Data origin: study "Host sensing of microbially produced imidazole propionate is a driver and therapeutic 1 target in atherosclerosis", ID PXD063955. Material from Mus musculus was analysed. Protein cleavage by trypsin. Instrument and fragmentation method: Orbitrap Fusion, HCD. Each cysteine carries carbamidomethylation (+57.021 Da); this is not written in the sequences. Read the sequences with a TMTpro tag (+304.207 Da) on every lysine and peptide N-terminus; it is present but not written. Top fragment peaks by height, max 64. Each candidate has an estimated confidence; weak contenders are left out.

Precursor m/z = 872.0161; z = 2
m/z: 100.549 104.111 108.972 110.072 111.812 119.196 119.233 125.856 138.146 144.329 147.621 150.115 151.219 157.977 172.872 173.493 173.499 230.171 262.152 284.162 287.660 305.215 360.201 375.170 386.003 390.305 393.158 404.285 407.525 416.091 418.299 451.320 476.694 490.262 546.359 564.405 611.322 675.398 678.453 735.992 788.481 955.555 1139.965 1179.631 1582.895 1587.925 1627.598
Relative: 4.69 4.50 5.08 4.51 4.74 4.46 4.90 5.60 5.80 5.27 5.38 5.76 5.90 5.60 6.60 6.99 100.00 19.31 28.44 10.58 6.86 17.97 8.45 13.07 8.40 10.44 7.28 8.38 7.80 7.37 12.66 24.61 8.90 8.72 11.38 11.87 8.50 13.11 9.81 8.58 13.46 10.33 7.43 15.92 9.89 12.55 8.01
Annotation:
- y1, 451.320
- y2, 564.405
- y3, 678.453
- y5, 955.555
- b1, 418.299
- b2, 546.359
- b3, 675.398
- b4, 788.481
- b7, 1179.631
- a1, 390.305
- intact tag, 305.215
Sequence: LQELNYNLK
Reliability: confident
Mods: only the fixed ones | Chemical formula: C67[13C]14H133N15[15N]4O22 | Theoretical neutral mass: 1742.0224 Da | Error: -2.7 ppm | Bonds covered: 7 of 8 | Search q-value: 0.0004 | Source protein: Signal transducer and activator of transcription (Stat1, A0A087WSP5) | Position in protein: 351-359 | Taxon: Mus musculus | Observed mass: 1742.018 Da | Residues the ladder does not order: N5-Y6